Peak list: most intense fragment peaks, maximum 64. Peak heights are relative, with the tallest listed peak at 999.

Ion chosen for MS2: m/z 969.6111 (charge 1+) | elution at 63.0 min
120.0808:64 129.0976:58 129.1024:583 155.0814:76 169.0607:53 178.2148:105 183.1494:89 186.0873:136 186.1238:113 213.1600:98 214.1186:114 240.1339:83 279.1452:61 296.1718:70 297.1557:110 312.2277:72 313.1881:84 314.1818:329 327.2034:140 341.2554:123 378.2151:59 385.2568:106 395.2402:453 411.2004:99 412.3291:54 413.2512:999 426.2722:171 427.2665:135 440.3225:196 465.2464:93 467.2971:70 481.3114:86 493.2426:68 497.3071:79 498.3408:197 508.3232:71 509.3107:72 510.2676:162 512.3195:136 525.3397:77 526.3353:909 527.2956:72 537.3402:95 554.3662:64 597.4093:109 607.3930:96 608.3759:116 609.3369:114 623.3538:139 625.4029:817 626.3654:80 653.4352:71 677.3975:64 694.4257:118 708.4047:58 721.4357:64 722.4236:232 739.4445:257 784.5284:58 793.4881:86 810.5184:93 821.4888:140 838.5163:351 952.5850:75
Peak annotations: y7 at 784.5284 | b2 +GQ at 186.0873 | b3 +K at 314.1818 | b4 +V at 413.2512 | b5 +L at 526.3353 | b6 +V at 625.4029 | b7 +N at 739.4445 | b8 +V at 838.5163 | y2-H2O at 213.1600 | y3-H2O at 327.2034 | y4-H2O at 426.2722 | b4-H2O at 395.2402 | b5-H2O at 508.3232 | b5-NH3 at 509.3107 | b6-H2O at 607.3930 | b6-NH3 at 608.3759 | b7-H2O at 721.4357 | b7-NH3 at 722.4236 | b8-NH3 at 821.4888 | a4 at 385.2568 | a5 at 498.3408 | a6 at 597.4093 | a8 at 810.5184 | prec-NH3 at 952.5850 | int VN-CO at 186.1238 | int VN at 214.1186 | int VLV at 312.2277 | int VNV at 313.1881 | int KVL at 341.2554 | int KVLV at 440.3225
Rank 1: GQKVLVNVL
Estimated confidence: 0.99
Mods: none
Molecular formula: C44H80N12O12
Taxon: Homo sapiens
Precursor neutral mass: 968.604 Da

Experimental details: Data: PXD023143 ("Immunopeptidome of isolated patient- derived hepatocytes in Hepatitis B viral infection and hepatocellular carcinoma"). Organism: Homo sapiens. HLA-I immunoprecipitation from isolated hepatocytes; peptides eluted with 0.15% TFA, 10 kDa filtered, C18/HLB desalted; nanoLC (50 cm C18, 2 h gradient) on Orbitrap Fusion Lumos, positive mode, DDA with HCD fragmentation. Recorded for this sample: extract: HLA-I bound peptides (immunoprecipitation). The workflow contained no protease digestion step. Spectra were acquired by HCD fragmentation; the instrument was Orbitrap Fusion Lumos.